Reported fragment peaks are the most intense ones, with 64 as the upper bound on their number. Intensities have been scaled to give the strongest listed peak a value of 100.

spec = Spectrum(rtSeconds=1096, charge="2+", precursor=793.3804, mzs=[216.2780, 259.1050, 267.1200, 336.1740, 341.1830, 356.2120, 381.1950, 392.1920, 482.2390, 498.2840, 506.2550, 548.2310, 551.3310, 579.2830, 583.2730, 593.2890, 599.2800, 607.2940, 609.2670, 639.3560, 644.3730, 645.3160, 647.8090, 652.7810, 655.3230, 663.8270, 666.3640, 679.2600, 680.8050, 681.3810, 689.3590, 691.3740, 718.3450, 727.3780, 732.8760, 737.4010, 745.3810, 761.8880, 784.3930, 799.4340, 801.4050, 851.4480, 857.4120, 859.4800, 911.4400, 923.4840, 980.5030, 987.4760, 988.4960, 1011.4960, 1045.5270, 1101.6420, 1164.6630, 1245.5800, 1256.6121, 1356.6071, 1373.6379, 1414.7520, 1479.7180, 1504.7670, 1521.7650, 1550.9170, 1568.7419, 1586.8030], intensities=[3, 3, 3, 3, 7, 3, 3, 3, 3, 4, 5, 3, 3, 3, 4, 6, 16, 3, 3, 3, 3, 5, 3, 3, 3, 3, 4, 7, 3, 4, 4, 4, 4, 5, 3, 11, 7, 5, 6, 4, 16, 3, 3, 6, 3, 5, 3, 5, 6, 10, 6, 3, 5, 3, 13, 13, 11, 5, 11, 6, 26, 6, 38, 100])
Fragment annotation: 498.28 y4 | 645.32 y5 | 801.41 y7 | 987.48 y8 | 1245.58 y11 | 1373.64 y12 | 341.18 b3 | 599.28 b6 | 923.48 y8-CH4SO | 980.50 y9-CH4SO | 1356.61 y12-NH3
Assignment: [Formyl]-LAQSNGWGVM[Oxidation]VSHR, probability 40%
Measured neutral mass: 1584.746 Da

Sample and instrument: The biological source of the sample is Mus musculus. Recorded for this sample: extract: BONCAT-labelled protein enrichment (DBCO beads). Digest: trypsin. Mass spectrometer used: timsTOF Pro.